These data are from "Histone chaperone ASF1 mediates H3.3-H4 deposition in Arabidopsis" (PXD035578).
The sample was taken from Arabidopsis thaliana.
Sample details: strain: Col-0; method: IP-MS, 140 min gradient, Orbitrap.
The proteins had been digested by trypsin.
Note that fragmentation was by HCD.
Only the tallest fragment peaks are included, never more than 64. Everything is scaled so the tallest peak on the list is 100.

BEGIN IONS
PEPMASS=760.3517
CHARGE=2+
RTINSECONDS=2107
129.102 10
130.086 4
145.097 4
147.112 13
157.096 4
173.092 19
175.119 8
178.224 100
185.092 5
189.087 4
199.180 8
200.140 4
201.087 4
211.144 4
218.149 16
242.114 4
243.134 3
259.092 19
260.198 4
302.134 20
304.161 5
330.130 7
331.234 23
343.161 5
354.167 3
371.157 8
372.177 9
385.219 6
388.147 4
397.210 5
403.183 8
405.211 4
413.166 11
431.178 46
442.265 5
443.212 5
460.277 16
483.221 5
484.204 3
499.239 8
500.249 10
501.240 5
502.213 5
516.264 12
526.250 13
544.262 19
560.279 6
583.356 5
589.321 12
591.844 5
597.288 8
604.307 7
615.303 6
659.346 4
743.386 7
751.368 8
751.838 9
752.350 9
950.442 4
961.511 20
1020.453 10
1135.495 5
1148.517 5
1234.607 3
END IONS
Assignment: RIDDFMTAHEER [high, 90%]
PTMs: none
Calculated monoisotopic mass: 1518.6885 Da
Error: +0.2 ppm
Matched intensity: 13%
Bond coverage: 6 of 11
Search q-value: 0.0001
Observed mass: 1518.689 Da
Order not shown by the fragments: R1-D3, F5-A8
Fragment annotation: y1 (175.119), y2 (304.161), b3 (385.219), b4-NH3 (483.221), b4 (500.249), y8-NH3++ (502.213), b9++ (544.262), prec-NH3++ (751.838), b8 (950.442), y8 (1020.453), y9 (1135.495)